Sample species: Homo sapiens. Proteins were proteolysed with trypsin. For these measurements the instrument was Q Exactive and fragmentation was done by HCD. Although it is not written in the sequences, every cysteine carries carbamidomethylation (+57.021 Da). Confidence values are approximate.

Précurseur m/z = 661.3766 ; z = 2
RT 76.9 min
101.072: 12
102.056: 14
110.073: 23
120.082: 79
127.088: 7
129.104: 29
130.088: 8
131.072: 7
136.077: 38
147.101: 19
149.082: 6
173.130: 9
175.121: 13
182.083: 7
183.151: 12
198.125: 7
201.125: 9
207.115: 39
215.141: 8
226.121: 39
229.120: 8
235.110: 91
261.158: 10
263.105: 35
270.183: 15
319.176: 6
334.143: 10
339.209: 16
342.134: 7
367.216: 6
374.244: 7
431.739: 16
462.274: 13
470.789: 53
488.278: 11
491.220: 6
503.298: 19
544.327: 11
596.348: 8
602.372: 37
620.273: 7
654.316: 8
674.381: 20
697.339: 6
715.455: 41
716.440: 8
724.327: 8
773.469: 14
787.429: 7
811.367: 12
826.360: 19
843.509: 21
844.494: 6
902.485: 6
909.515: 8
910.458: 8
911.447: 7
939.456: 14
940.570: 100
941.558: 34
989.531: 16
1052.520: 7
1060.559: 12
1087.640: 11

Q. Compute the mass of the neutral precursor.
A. 1320.739 Da, which is the difference m/z − 1.00728 multiplied by 2.

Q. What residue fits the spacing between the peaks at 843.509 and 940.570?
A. Between the peaks lies a gap of 97.061, matching proline (P), for which the residue mass is 97.053.

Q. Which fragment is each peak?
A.
| m/z | ion |
|---|---|
| 175.121 | y1+ +R |
| 503.298 | y5+ |
| 602.372 | y6+ +V |
| 715.455 | y7+ +I |
| 843.509 | y8+ +Q |
| 940.570 | y9+ +P |
| 470.789 | y9++ |
| 1087.640 | y10+ +F |
| 544.327 | y10++ |
| 235.110 | b2+ +AY |
| 462.274 | y9-NH3++ |
| 207.115 | a2+ |
| 198.125 | int(PQ-CO) |
| 226.121 | int(PQ) |
| 339.209 | int(PQI) |
| 101.072 | Imm-Q |
| 120.082 | Imm-F |
| 136.077 | Imm-Y |

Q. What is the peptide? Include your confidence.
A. AYFPQIVSVAAR (99%)

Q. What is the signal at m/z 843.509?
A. The signal at m/z 843.509 corresponds to y8+, namely the last 8 residues (QIVSVAAR), charge 1+.